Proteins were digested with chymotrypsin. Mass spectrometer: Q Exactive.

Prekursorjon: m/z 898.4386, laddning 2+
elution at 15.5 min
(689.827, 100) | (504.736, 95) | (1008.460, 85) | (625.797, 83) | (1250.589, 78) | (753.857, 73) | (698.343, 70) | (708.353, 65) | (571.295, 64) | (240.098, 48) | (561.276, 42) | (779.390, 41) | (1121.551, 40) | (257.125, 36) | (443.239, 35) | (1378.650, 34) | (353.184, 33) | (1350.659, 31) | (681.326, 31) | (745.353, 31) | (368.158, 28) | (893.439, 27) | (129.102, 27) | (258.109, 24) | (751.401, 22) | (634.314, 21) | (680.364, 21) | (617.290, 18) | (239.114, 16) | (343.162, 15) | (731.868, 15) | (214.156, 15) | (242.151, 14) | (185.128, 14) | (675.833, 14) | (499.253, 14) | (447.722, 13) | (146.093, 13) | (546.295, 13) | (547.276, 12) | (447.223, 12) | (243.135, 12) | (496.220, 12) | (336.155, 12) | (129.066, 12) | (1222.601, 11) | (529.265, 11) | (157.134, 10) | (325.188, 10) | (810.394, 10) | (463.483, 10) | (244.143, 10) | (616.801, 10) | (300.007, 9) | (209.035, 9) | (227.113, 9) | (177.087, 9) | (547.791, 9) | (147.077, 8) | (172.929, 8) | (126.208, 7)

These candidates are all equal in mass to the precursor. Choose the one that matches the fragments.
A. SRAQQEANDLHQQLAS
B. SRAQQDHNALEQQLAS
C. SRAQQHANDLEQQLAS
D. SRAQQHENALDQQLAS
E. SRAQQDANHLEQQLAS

(C)
b and y ions matched to peaks: 11 for A, 15 for B, 19 for C, 12 for D and 15 for E.

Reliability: 99%
Marked peaks: 177.087 [y2] | 546.295 [y5] | 244.143 [b2] | 443.239 [b4] | 571.295 [b5] | 708.353 [b6] | 779.390 [b7] | 893.439 [b8] | 447.223 [b8++] | 1008.460 [b9] | 504.736 [b9++] | 1121.551 [b10] | 561.276 [b10++] | 1250.589 [b11] | 625.797 [b11++] | 1378.650 [b12] | 689.827 [b12++] | 753.857 [b13++] | 810.394 [b14++] | 529.265 [y5-NH3] | 227.113 [b2-NH3] | 496.220 [b9-NH3++] | 616.801 [b11-H2O++] | 617.290 [b11-NH3++] | 681.326 [b12-NH3++] | 745.353 [b13-NH3++] | 680.364 [a6] | 751.401 [a7] | 1222.601 [a11] | 1350.659 [a12] | 157.134 [int(LA-CO)] | 185.128 [int(LA)] | 214.156 [int(QL-CO)] | 240.098 [int(EQ-H2O)] | 242.151 [int(QL)] | 243.135 [int(LE)] | 257.125 [int(QQ)] | 258.109 [int(EQ)] | 343.162 [int(NDL)] | 499.253 [int(LEQQ)] | 447.722 [b8++ iso1]